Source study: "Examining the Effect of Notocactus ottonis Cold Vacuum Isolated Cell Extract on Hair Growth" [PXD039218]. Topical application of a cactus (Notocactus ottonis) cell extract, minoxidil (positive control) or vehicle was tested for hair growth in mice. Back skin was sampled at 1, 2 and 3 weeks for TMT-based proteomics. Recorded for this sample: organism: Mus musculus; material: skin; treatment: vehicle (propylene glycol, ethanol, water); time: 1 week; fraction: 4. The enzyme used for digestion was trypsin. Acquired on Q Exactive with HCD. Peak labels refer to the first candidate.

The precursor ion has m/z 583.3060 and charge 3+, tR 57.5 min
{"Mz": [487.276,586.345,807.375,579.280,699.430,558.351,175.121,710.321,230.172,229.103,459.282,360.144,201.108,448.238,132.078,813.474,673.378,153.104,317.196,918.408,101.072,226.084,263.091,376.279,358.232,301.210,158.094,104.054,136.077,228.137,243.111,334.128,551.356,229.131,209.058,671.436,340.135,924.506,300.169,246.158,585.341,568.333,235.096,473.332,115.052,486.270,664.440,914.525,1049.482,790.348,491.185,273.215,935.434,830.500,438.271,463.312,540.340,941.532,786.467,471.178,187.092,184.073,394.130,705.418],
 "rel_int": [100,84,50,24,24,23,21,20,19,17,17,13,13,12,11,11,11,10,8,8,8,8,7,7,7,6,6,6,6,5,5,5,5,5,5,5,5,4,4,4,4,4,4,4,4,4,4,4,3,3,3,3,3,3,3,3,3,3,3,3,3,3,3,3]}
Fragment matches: 175.121: y1 | 246.158: y2 | 317.196: y3 | 448.238: y4 | 579.280: y5 | 710.321: y6 | 807.375: y7 | 935.434: y8 | 1049.482: y9 | 301.210: b1 | 358.232: b2 | 487.276: b3 | 586.345: b4 | 699.430: b5 | 813.474: b6 | 941.532: b7 | 158.094: y1-NH3 | 229.131: y2-NH3 | 300.169: y3-NH3 | 790.348: y7-NH3 | 918.408: y8-NH3 | 568.333: b4-H2O | 924.506: b7-NH3 | 273.215: a1 | 459.282: a3 | 558.351: a4 | 671.436: a5 | 201.108: internal PM-CO | 228.137: internal IN | 229.103: internal PM | 235.096: internal MM-CO | 243.111: internal NQ | 263.091: internal MM | 334.128: internal MMA | 360.144: internal PMM | 394.130: internal MMM | 491.185: internal PMMM | 101.072: Q immonium | 104.054: M immonium | 230.172: whole tag
Top hit: [TMT6plex]-AGEVINQPMMMAAR
Reliability: 99%
Modifications: a TMT 6/10/11-plex tag on the N-terminus; Molecular formula: C70[13C]4H127N20[15N]O21S3; Mass error: +10.3 ppm; Intensity explained: 83%; From protein: Vinculin (Vcl, Q64727)